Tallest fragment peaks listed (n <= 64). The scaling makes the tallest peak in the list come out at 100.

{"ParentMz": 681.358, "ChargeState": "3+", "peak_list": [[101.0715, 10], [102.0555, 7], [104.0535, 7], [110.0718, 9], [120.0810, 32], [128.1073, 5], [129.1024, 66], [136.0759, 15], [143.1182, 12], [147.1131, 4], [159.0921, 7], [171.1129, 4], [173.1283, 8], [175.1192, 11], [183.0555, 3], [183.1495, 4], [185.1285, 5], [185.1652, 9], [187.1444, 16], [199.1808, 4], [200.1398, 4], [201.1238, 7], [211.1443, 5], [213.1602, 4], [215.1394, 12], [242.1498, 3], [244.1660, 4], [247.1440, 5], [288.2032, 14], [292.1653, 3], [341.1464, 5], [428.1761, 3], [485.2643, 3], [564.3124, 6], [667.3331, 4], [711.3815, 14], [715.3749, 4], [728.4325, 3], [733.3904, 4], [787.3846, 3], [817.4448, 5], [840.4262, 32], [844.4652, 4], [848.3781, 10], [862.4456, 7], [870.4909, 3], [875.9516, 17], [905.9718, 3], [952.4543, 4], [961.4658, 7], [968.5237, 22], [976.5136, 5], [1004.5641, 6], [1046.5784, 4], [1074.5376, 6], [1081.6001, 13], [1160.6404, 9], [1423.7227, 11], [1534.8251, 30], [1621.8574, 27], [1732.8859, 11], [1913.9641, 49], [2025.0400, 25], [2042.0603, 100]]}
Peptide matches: {"KYESPQDILKEFFELR": 0.99}
Elemental formula: C95H144N22O28; Explained intensity: 59%; Cleavages seen: 12 of 15; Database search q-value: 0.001; From protein: DNA topoisomerase 2-alpha (TOP2A, O42130); Position in protein: 1012-1027; Species: Gallus gallus; Residues whose order the peaks leave open: P5-D7, F13-E14
Explained peaks: 2042.0603 [p], 1913.9641 [y15], 120.0810 [immonium F], 840.4262 [y6], 1534.8251 [y12], 1621.8574 [y13], 968.5237 [y7], 875.9516 [y14++], 136.0759 [immonium Y], 288.2032 [y2], 711.3815 [y5], 1081.6001 [y8], 1732.8859 [y14-H2O], 175.1192 [y1], 848.3781 [b7], 101.0715 [immonium Q], 102.0555 [immonium E], 961.4658 [b8], 1074.5376 [b9], 564.3124 [y4], 341.1464 [int PQD], 292.1653 [b2], 428.1761 [int SPQD]

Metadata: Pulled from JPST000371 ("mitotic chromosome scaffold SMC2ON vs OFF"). The sample material stems from Gallus gallus. Conditions of this sample: material: mitotic chromosome scaffold; silac mix: SMC2 on versus SMC2 off. The proteins underwent trypsin digestion. MS/MS acquired on LTQ Orbitrap Velos.